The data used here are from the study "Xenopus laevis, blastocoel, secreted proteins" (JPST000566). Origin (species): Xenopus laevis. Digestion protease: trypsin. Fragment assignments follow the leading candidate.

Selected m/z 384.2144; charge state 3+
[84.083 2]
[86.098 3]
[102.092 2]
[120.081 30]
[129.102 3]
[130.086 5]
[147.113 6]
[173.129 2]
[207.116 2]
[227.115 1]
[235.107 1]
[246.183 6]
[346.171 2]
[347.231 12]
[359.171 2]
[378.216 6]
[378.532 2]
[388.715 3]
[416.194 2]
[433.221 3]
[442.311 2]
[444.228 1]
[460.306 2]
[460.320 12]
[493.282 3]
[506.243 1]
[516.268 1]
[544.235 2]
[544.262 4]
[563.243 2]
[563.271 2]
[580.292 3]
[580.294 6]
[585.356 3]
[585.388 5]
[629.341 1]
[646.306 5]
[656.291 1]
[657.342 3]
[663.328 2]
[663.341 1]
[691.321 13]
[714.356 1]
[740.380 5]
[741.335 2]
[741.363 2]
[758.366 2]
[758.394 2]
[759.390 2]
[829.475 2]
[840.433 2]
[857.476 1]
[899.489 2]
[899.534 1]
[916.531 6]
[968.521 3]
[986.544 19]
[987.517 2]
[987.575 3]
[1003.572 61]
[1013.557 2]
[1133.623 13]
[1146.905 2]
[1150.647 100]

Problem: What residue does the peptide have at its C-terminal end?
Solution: K, lysine.

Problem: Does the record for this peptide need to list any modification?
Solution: No modification to report.

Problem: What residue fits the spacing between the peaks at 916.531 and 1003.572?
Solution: Gap of 87.041 observed, consistent with residue mass 87.032 for serine (S).

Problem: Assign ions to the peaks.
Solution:
147.113  y1
246.183  y2
347.231  y3
460.306  y4
916.531  y8
1003.572  y9
235.107  b2
506.243  b4
563.271  b5
691.321  b6
346.171  b6^2+
129.102  y1-18
130.086  y1-17
442.311  y4-18
899.489  y8-17
493.282  y9-18^2+
444.228  b8-18^2+
986.544  b9-18
987.517  b9-17
207.116  a2
663.328  a6
378.216  precursor-18^3+
378.532  precursor-17^3+
359.171  int. SRD
416.194  int. SRDG
84.083  immonium K-17
86.098  immonium L/I
120.081  immonium F

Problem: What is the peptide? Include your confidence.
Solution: FSRDGQLTVK [99%]

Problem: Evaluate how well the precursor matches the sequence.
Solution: From the calculated m/z, 384.2120, an error of +6.2 ppm follows.